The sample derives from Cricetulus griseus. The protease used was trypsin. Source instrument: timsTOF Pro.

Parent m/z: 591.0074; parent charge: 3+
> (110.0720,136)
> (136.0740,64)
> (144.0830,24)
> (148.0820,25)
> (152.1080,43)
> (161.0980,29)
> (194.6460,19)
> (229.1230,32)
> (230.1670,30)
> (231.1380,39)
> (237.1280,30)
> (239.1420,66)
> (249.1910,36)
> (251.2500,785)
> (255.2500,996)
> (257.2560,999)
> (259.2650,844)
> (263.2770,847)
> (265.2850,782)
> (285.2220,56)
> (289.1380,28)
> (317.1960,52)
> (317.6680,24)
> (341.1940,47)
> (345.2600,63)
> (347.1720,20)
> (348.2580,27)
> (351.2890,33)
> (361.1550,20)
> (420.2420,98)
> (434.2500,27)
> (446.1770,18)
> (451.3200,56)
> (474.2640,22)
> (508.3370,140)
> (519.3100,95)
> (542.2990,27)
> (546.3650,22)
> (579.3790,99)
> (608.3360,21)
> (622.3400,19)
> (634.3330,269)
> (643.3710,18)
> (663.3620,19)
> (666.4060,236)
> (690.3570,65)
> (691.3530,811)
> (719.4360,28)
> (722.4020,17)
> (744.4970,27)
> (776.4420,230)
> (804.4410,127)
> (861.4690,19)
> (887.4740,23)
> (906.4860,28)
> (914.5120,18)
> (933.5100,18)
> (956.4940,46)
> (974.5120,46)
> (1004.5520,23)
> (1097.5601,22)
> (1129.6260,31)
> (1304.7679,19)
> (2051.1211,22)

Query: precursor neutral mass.
1770.000 Da, obtained as 3 × (m/z − 1.00728).

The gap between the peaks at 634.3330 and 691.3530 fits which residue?
Gap 57.0200: glycine (G), residue mass 57.0215.

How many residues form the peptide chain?
The peptide has 12 residues.

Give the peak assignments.
451.3200 y1 +K(tmtpro) | 508.3370 y2 +G | 579.3790 y3 +A | 666.4060 y4 +S | 420.2420 b1 +(tmtpro)-D | 519.3100 b2 +V | 634.3330 b3 +D | 691.3530 b4 +G | 804.4410 b5 +L | 887.4740 b6-H2O | 974.5120 b7-H2O | 663.3620 a4 | 776.4420 a5

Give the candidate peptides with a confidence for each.
(tmtpro)-DVDGLTSISAGK(tmtpro) (confidence 99%)

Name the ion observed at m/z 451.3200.
The signal at m/z 451.3200 is annotated y1: the last residue (K), charge 1+.

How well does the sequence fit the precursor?
Calc. m/z 591.0080, error -0.9 ppm.

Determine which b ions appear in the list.
b1, b2, b3, b4 and b5.